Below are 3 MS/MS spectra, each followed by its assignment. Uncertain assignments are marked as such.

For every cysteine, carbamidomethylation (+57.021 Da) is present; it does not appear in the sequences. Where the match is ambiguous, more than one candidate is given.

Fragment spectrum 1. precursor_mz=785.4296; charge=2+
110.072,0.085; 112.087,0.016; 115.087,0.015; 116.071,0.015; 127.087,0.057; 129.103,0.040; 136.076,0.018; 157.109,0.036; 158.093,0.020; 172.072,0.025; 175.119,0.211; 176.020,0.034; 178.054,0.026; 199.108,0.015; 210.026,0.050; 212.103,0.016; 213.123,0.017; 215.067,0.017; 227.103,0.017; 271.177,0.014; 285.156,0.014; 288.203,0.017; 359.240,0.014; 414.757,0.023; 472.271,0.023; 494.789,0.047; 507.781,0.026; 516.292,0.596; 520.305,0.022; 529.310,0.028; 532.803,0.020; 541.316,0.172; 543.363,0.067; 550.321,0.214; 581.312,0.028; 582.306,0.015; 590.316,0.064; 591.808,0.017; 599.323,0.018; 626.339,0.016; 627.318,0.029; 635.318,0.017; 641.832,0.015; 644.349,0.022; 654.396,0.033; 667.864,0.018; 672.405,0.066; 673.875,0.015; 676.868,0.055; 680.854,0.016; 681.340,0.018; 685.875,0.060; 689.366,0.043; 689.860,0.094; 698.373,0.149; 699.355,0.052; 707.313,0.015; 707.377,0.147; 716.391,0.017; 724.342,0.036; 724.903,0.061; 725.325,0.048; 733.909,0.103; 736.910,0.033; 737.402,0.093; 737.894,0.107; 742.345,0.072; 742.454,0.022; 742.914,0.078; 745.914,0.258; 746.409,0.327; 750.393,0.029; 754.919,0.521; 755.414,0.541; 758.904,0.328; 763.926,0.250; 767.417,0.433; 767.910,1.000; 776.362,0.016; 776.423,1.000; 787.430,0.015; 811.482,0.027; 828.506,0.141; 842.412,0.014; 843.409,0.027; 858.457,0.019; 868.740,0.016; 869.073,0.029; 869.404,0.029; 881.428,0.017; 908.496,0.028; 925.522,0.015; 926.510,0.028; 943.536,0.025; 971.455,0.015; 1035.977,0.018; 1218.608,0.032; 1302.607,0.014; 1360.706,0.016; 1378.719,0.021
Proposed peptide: (carb)-QLADRDRELAALR - 0.90
Calculated monoisotopic mass: 1568.8383 Da
Species: Candidatus Nitrospira
Annotation: {"Imm-R-NH3": 112.087, "y1-H2O": 157.109, "y1-NH3": 158.093, "b1": 172.072, "y1": 175.119, "y2-NH3": 271.177, "b2": 285.156, "y2": 288.203, "y3": 359.240, "y7 2+": 414.757, "y8 2+": 472.271, "y9-H2O 2+": 541.316, "y5": 543.363, "y9 2+": 550.321, "y10-NH3 2+": 599.323, "b5": 627.318, "b11 2+": 641.832, "y6-H2O": 654.396, "y6": 672.405, "b12-H2O 2+": 689.366, "b12-NH3 2+": 689.860, "b12 2+": 698.373, "b6-H2O": 724.342, "b6-NH3": 725.325, "b6": 742.345, "precursor-H2O 2+": 776.423, "y7-NH3": 811.482, "y7": 828.506, "b7-NH3": 881.428, "y8-H2O": 925.522, "y8-NH3": 926.510, "y8": 943.536, "b12-NH3": 1378.719}

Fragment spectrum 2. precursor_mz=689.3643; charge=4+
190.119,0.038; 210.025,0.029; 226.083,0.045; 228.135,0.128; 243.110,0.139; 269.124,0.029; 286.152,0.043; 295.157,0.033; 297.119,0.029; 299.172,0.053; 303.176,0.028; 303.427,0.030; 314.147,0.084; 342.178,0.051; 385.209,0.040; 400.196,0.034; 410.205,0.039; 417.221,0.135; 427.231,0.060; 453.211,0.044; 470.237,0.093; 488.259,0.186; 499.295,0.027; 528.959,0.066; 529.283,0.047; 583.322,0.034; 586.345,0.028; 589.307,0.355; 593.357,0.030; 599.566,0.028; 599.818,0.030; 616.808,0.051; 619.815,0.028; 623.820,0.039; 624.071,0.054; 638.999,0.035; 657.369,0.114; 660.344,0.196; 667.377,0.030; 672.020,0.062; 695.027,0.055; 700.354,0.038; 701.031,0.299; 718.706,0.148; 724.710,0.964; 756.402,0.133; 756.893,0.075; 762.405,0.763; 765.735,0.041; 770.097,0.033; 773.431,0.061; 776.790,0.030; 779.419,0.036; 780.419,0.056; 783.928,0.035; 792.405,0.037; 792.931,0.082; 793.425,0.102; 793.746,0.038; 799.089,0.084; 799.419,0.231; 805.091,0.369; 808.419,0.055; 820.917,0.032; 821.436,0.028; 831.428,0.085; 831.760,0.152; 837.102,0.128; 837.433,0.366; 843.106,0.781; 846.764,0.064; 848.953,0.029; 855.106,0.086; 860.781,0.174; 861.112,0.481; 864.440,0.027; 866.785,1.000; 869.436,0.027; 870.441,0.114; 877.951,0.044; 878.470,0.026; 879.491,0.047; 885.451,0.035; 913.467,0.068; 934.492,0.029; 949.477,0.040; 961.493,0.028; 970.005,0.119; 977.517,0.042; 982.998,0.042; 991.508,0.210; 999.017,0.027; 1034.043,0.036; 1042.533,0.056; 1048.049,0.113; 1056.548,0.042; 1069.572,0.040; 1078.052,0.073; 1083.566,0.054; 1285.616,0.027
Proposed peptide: (carb)-LANQLASVQSDRDRLAAELATANQR - 0.65
Annotation: {"b2": 228.135, "int(NQ)": 243.110, "y2-NH3": 286.152, "y5 2+": 295.157, "y2": 303.176, "int(ANQ)": 314.147, "b3": 342.178, "int(LAAE)": 385.209, "y3-NH3": 400.196, "y3": 417.221, "int(ANQL)": 427.231, "b4-NH3": 453.211, "b4": 470.237, "y4": 488.259, "y14 3+": 528.959, "b5": 583.322, "y5": 589.307, "y17 3+": 638.999, "y12 2+": 657.369, "y6": 660.344, "y18 3+": 672.020, "y19 3+": 701.031, "y20 3+": 724.710, "b21 3+": 756.402, "y21 3+": 762.405, "y7": 773.431, "y14-H2O 2+": 783.928, "y14 2+": 792.931, "y14 2+ iso1": 793.425, "y22 3+": 805.091, "y23 3+": 843.106, "b24 3+": 860.781, "b24 3+ iso1": 861.112, "y24 3+": 866.785, "y8-NH3": 885.451, "y17-NH3 2+": 949.477, "b18-NH3 2+": 982.998, "b18 2+": 991.508, "y18-NH3 2+": 999.017, "y19-NH3 2+": 1042.533, "b19 2+": 1048.049, "y20-NH3 2+": 1078.052, "b20 2+": 1083.566}

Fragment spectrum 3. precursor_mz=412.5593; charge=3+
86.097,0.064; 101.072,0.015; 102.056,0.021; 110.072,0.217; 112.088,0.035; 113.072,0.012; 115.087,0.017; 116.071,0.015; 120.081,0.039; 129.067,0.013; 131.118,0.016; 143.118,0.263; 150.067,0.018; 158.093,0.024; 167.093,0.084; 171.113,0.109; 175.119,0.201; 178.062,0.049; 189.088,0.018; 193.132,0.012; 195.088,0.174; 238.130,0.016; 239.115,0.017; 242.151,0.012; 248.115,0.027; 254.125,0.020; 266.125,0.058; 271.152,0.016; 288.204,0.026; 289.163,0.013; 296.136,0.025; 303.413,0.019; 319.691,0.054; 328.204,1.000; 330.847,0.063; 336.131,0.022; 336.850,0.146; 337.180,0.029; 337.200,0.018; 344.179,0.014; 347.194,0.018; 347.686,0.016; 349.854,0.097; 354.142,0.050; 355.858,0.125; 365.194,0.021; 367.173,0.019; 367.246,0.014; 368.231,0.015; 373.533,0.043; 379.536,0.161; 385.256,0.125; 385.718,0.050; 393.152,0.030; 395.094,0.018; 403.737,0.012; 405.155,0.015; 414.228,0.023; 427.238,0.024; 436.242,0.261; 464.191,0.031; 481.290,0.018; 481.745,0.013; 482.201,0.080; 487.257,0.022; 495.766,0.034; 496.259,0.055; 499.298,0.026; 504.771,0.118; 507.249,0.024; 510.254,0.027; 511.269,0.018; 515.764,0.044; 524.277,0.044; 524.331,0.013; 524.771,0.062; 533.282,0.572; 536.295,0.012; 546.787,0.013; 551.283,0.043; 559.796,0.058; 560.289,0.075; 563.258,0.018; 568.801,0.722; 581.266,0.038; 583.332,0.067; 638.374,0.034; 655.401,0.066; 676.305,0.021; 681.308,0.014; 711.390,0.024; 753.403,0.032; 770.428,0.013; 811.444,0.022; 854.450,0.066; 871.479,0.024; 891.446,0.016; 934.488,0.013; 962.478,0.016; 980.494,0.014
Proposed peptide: VAGHTDNRPLR - 0.99
Calculated monoisotopic mass: 1234.6531 Da
Species: Candidatus Nitrospira
Specificity: one end was not made by the enzyme
Annotation: {"Imm-L/I": 86.097, "int(AG-CO)": 101.072, "Imm-H": 110.072, "Imm-R-NH3": 112.088, "int(AG)": 129.067, "a2": 143.118, "y1-NH3": 158.093, "int(GH-CO)": 167.093, "b2": 171.113, "y1": 175.119, "y3 2+": 193.132, "int(GH)": 195.088, "int(HT)": 239.115, "int(AGH)": 266.125, "int(NR)": 271.152, "y2": 288.204, "int(GHT)": 296.136, "y5-NH3 2+": 319.691, "y5 2+": 328.204, "int(HTD-H2O)": 336.131, "y8 3+": 336.850, "a4": 337.200, "int(HTD)": 354.142, "y9 3+": 355.858, "b4": 365.194, "int(AGHT)": 367.173, "y3-H2O": 367.246, "y3-NH3": 368.231, "y10 3+": 379.536, "y3": 385.256, "y6 2+": 385.718, "y7-H2O 2+": 427.238, "y7 2+": 436.242, "int(NRPL)": 481.290, "y8-H2O 2+": 495.766, "y8-NH3 2+": 496.259, "y8 2+": 504.771, "y9-H2O 2+": 524.277, "y4-NH3": 524.331, "y9-NH3 2+": 524.771, "y9 2+": 533.282, "y10-H2O 2+": 559.796, "y10-NH3 2+": 560.289, "b6-H2O": 563.258, "y10 2+": 568.801, "b6": 581.266, "y5-NH3": 638.374, "y5": 655.401, "y6-NH3": 753.403, "y6": 770.428, "y7-NH3": 854.450, "y7": 871.479}

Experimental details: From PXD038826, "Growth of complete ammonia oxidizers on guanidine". Source organism: Candidatus Nitrospira inopinata. Proteins were subjected to digestion with trypsin. Fragmentation was carried out by HCD, with Q Exactive HF as the instrument.